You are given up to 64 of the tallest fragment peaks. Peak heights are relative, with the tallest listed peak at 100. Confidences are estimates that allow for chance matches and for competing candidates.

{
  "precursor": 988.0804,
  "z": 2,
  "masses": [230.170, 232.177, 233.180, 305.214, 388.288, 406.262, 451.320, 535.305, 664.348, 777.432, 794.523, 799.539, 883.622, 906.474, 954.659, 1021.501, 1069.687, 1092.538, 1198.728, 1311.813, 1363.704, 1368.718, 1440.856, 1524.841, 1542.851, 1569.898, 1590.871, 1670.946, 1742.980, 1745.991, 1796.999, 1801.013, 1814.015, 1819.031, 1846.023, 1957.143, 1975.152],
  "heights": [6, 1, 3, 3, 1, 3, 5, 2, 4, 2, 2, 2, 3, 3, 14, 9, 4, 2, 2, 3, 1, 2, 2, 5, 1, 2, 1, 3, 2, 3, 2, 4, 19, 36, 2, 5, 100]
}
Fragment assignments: {"parent": 1975.152, "y3": 954.659, "b6": 1021.501, "y1": 451.320, "b8": 1524.841, "y4": 1069.687, "b3": 664.348, "cleaved tag": 305.214, "y2": 883.622, "b5": 906.474, "y6": 1311.813, "b1": 406.262, "y5": 1198.728, "b4": 777.432, "b2": 535.305, "y7": 1440.856, "y8": 1569.898, "b7": 1092.538}
Candidates, best first:
  [TMTpro]-TEELEDAK[TMTpro]K[TMTpro], 99%
Modified residues: a TMTpro tag on the N-terminus, a TMTpro tag on K8 and a TMTpro tag on K9
Formula: C68[13C]21H150N14[15N]6O28
Precursor error: +0.4 ppm
Cleavages seen: 8 of 8
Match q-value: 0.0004
Protein match: Myosin heavy chain, cardiac muscle isoform isoform X3 (LOC103050634, A0A9F2QWV4)
Taxon: Python bivittatus
Observed mass: 1974.146 Da
Residues the ladder does not order: none

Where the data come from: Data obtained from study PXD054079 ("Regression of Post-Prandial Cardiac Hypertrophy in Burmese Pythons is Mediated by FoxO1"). The sample derives from Python bivittatus. Conditions of this sample: material: heart ventricle tissue; mixed: pooled feeding timepoints (TMT multiplex). Proteins were digested with trypsin. Analysis was carried out on Q Exactive HF-X. Processing: isotope clusters collapsed and converted to charge 1; other peaks left as measured.